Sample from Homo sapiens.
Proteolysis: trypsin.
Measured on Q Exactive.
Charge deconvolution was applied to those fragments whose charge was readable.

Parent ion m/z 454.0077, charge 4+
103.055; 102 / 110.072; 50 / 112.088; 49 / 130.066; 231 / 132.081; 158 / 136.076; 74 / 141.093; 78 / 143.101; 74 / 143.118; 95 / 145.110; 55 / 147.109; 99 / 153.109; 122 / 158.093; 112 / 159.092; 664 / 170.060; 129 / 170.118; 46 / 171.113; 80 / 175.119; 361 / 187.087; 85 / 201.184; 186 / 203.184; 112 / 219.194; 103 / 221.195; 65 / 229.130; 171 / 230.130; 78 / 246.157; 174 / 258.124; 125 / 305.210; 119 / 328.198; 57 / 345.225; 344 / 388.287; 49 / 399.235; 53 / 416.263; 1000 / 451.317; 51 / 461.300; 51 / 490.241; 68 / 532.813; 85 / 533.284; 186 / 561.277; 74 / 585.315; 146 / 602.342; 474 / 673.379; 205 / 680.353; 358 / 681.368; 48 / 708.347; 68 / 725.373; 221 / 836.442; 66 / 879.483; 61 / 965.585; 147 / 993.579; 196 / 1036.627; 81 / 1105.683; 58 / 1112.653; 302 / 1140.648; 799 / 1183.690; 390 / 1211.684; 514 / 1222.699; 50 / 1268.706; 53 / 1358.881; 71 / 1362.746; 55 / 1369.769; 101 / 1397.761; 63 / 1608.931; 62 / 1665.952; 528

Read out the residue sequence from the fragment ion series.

A precursor at m/z 454.0077 with charge 4+ means a neutral mass of 1812.002 Da.

The y ladder begins at 19.018 (water plus a proton) and is read from the C-terminus:
y1 175.119: +156.101 = R
y2 246.157: +71.038 = A
y3 345.225: +99.068 = V
y4 416.263: +71.038 = A
y5 602.342: +186.079 = W
y6 673.379: +71.037 = A
y7 1105.683: +432.304 = K(+304.21)
y? 1608.931: +503.248 = an open gap
y? 1665.952: +57.021 = G
Interval from the last y ion to the full peptide (MH+): 147.06 = F

b-ion ladder, read starting at the N-terminus, from a single proton (1.007):
b? 490.241: +489.234 = an open gap
b? 561.277: +71.036 = A
b? 708.347: +147.070 = F
b? 1140.648: +432.301 = K(+304.21)
b? 1211.684: +71.036 = A
b? 1397.761: +186.077 = W

Between the cleavages of b 490.241 and y 1608.931, by the precursor mass: 285.16 = a gap that could be E + R, or V + W

So far the sequence reads FG[285.16]AFK[+304.2054]AWAVAR, with masses in place of the unread parts.

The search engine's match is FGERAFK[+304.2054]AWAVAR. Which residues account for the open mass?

285.16 Da is ER, whose residues add up to 285.144.
Its calculated mass is 1812.010 Da, and the precursor gives 1812.002.

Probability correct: 0.99
Assignments:
112.088 immonium R-NH3
143.118 internal AV-CO
158.093 y1-NH3
159.092 immonium W
171.113 internal AV
175.119 y1
187.087 b2-H2O
229.130 y2-NH3
230.130 internal AW-CO
246.157 y2
258.124 internal AW
328.198 y3-NH3
345.225 y3
399.235 y4-NH3
416.263 y4
490.241 b4
533.284 a5
561.277 b5
585.315 y5-NH3
602.342 y5
673.379 y6
680.353 a6
708.347 b6
1105.683 y7
1112.653 a7
1140.648 b7
1183.690 a8
1211.684 b8
1369.769 a9
1397.761 b9
1608.931 y11
1665.952 y12